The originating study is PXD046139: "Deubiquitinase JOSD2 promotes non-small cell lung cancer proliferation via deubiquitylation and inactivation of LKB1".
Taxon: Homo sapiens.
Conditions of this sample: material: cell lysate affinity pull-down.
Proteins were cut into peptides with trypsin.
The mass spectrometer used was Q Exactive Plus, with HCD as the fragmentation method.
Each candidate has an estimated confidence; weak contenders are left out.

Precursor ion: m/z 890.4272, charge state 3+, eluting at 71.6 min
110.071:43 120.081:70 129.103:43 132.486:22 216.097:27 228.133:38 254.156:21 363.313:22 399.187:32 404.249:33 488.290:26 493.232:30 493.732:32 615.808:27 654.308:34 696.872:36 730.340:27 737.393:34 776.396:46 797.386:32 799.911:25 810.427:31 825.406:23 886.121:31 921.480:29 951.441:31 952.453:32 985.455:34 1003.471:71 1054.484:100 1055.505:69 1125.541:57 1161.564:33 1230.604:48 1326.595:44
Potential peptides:
- TC[Carbamidomethyl]AHLFTATINLNSAN[Deamidated]DSWFGSLK, moderate
Precursor neutral mass: 2668.260 Da
Explained peaks:
- 1054.484: y9
- 1003.471: b9
- 120.081: immonium F
- 1125.541: y10
- 1230.604: b11
- 1326.595: y12
- 110.071: immonium H
- 129.103: y1-H2O
- 228.133: int. IN
- 737.393: y6
- 985.455: b9-H2O
- 404.249: y4
- 493.732: b9-H2O^2 iso1
- 493.232: b9-H2O^2
- 615.808: b11^2
- 730.340: b6
- 825.406: y15-NH3^2